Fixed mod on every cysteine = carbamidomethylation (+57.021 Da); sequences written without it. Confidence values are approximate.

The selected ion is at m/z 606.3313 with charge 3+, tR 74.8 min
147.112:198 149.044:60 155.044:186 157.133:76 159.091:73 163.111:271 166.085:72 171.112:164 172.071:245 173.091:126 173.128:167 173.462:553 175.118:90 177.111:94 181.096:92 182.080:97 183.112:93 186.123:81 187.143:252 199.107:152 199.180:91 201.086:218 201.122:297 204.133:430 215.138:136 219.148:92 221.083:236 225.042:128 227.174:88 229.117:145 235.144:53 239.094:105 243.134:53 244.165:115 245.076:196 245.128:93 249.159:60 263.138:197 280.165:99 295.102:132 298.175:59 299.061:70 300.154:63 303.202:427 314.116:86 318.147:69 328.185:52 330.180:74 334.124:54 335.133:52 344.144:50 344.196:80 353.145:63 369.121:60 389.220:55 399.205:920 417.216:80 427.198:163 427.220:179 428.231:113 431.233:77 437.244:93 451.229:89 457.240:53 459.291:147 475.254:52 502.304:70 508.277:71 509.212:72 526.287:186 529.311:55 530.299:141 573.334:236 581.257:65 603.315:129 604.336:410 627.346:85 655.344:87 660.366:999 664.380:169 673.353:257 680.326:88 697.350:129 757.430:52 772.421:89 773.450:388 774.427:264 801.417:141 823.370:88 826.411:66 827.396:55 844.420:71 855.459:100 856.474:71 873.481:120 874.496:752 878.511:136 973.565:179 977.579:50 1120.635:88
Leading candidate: GNPTVEVFVTLSNGVVGK
Confidence: very strong, 99%
Chemical formula: C81H133N21O26 | Monoisotopic mass: 1815.9731 Da | Error: -0.5 ppm | Intensity explained: 38% | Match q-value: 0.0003 | Observed mass: 1815.972 Da | Residues whose order the peaks leave open: G1-N2, P3-V7, G14-V15
Assignments: 660.366 y7, 874.496 y9, 204.133 y2, 303.202 y3, 773.450 y8, 673.353 PTVEVF internal, 172.071 b2, 573.334 y6, 147.112 y1, 155.044 b2-NH3, 526.287 PTVEV internal, 427.220 PTVE internal, 973.565 y10, 459.291 y5, 697.350 b7, 280.165 PTV-H2O internal, 451.229 b5-H2O, 1120.635 y11, 680.326 b7-NH3, 186.123 y2-H2O, 844.420 b8, 826.411 b8-H2O, 581.257 b6-NH3, 353.145 b4-NH3, 298.175 PTV internal, 827.396 b8-NH3, 475.254 VEVF internal, 328.185 VEV internal

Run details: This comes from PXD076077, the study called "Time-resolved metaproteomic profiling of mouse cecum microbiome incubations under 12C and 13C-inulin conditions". Mouse cecal microbial communities were incubated anaerobically in diluted medium with inulin, either unlabeled or uniformly 13C-labeled, to trace substrate assimilation into proteins by proteomic stable isotope probing. Samples were taken over a 24-hour time course (0–24 h) with biological replicates and analysed by label-free metaproteomics. The protease used was trypsin. The spectra come from Orbitrap Fusion, and fragmentation was by HCD.